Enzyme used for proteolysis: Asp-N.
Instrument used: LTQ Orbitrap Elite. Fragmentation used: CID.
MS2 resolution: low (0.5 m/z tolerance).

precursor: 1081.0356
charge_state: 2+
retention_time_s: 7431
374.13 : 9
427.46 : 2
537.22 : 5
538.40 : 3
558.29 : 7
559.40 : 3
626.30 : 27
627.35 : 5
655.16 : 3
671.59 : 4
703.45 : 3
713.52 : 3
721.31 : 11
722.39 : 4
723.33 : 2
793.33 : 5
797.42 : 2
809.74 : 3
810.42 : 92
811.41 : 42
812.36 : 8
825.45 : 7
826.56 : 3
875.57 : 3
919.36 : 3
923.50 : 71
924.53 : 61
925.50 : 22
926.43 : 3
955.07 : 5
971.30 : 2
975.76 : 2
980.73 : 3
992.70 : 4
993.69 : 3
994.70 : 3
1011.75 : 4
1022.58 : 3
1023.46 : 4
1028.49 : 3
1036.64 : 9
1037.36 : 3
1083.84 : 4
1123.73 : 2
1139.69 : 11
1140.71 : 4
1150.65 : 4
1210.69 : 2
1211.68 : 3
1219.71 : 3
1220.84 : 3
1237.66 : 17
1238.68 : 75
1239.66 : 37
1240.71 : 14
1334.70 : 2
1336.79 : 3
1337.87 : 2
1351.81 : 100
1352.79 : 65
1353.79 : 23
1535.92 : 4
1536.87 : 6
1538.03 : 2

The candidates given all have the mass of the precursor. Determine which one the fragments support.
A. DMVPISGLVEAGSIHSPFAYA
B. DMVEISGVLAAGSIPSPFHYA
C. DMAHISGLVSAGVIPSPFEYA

C. Matched b and y ions per candidate: 7 for A, 6 for B and 19 for C.

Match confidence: very strong, 99%
Peak identities:
1351.81 b14
810.42 y7
1238.68 b13
923.50 y8
1352.79 b14 M+1
811.41 y7 M+1
1239.66 b13 M+1
626.30 y5
1237.66 y12
1139.69 b12
1036.64 b20++
825.45 b8
1140.71 b12 M+1
1535.92 b16
1150.65 y11
826.56 b8 M+1
1336.79 y13
1219.71 y12-H2O
1220.84 y12-H2O M+1
1022.58 y9
797.42 a8
1210.69 a13
1337.87 y13 M+1